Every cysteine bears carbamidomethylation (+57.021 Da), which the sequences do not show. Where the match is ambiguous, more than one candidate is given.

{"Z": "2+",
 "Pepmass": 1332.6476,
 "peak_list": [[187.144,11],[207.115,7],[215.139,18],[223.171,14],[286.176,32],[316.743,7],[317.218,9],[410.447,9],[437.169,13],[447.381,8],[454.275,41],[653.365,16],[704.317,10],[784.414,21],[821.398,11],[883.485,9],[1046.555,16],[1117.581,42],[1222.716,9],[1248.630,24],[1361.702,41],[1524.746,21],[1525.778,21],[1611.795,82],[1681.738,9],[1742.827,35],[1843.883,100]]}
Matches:
- TLAYSGEVTMSYLMAYVMQAHGIK - 99%
Modifications: none; Formula: C119H186N28O35S3; Calculated mass: 2663.2798 Da; Protein match: Putative aspartokinase (NVIE_021110, A0A060HLL3); Protein positions: 131-154; Organism: Nitrososphaera viennensis; Residues the ladder does not order: T1-L2, Y4-V8, Q19-A20, G22-K24
Peak assignments: 1843.883 (y16), 1611.795 (y14), 1117.581 (y10), 454.275 (y4), 1361.702 (y12), 1742.827 (y15), 286.176 (b3), 1248.630 (y11), 1524.746 (y13), 784.414 (y7), 215.139 (b2), 653.365 (y6), 1046.555 (y9), 187.144 (a2), 821.398 (b8), 704.317 (b7-H2O), 883.485 (y8), 317.218 (y3)

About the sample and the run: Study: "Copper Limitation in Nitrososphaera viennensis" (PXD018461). The sample comes from Nitrososphaera viennensis EN76. Protease for the digest: trypsin. MS instrument: Q Exactive Plus. Note that fragments of known charge are reported as if singly charged.